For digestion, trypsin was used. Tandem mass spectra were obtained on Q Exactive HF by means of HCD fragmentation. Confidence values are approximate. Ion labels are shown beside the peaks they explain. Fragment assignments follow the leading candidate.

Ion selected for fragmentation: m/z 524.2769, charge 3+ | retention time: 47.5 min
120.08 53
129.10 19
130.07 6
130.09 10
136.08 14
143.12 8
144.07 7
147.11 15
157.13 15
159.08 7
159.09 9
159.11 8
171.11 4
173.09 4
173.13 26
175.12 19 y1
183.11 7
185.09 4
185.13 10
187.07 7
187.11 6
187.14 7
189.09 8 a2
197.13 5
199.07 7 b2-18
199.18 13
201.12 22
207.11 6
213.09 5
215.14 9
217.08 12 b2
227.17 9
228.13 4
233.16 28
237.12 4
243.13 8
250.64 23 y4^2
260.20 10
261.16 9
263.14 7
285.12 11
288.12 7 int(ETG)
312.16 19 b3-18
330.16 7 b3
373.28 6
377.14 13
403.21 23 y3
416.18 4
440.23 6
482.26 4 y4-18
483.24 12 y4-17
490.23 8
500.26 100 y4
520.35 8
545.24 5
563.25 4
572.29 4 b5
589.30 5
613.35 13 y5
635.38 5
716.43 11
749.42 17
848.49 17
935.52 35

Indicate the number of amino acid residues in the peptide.
Number of residues: 14.

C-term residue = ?
It is arginine (R).

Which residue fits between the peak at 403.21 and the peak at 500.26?
The observed gap, 97.05, agrees with the residue mass of proline (P), 97.05.

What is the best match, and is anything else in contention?
* DTILETGEVIPPMR	99%

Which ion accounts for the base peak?
m/z 500.26 is identified as y4, representing the last 4 residues (PPMR), charge 1+.

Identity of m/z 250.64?
The signal at m/z 250.64 is annotated y4^2: the last 4 residues (PPMR), charge 2+.